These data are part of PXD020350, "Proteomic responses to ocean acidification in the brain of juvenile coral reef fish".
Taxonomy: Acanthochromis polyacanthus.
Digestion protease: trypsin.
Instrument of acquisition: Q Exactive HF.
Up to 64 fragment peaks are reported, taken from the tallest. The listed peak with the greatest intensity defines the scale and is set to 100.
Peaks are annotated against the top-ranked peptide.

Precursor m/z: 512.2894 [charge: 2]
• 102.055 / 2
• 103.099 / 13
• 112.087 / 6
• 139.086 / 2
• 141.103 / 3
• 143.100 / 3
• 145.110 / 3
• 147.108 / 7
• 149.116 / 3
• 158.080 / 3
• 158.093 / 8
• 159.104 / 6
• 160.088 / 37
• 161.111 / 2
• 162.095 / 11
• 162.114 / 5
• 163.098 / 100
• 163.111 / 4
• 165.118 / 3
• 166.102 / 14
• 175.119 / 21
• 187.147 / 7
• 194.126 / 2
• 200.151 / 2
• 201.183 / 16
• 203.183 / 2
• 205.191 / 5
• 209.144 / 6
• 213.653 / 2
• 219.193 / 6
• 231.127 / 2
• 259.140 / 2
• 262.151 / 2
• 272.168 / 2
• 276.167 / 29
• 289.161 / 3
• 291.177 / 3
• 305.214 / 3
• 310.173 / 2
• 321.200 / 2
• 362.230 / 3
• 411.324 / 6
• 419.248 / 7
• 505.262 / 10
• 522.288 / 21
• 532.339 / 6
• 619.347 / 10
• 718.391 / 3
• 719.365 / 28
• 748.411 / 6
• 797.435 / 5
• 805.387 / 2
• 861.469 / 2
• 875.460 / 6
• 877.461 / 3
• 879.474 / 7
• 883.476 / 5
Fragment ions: 175.119 is y1 +R, 276.167 is y2 +T, 362.230 is b1 +(itraq8)-G, 419.248 is b2 +G, 532.339 is b3 +I, 748.411 is b5 +SE, 158.093 is y1-17, 259.140 is y2-17, 102.055 is immonium E, 112.087 is immonium R-17, 305.214 is cleaved tag
Best hit: (itraq8)-GGISETR (80%); alternatively (itraq8)-GGLSETR (15%)
The sequence fits with Ile and with Leu.